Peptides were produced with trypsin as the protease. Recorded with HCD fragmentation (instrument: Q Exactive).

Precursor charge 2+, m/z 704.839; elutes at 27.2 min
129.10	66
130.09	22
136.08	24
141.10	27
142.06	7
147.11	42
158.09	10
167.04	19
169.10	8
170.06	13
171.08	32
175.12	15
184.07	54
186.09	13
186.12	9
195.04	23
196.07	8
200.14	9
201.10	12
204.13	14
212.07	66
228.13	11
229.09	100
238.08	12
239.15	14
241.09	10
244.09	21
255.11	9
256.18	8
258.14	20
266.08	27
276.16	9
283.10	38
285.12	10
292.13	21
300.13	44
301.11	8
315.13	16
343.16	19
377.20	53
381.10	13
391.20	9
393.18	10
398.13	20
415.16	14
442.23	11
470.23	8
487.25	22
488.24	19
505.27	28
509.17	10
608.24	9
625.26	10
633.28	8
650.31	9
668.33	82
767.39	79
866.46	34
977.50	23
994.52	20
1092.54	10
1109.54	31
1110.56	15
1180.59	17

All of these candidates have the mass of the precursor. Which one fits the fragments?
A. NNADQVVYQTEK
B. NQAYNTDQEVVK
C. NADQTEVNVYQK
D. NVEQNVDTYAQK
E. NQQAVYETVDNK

Answer: A, NNADQVVYQTEK. The b and y ions that match come to 13 for A, 1 for B, 3 for C, 2 for D and 1 for E.

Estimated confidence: secure
Ion assignments:
y1-H2O+	129.10
y1-NH3+	130.09
imm(Y)	136.08
y1+	147.11
int NA-CO	158.09
int NA	186.09
int QV-CO	200.14
a2+	201.10
b2-NH3+	212.07
int QV	228.13
b2+	229.09
int DQ	244.09
y2-H2O+	258.14
y2+	276.16
b3-NH3+	283.10
int YQ	292.13
b3+	300.13
int ADQ	315.13
int DQV	343.16
y3+	377.20
int VYQ	391.20
int YQT	393.18
b4-NH3+	398.13
b4+	415.16
int DQVV	442.23
y4-H2O+	487.25
y4-NH3+	488.24
y4+	505.27
b6-NH3+	625.26
y5-H2O+	650.31
y5+	668.33
y6+	767.39
y7+	866.46
y8-NH3+	977.50
y8+	994.52
y9+	1109.54
y10+	1180.59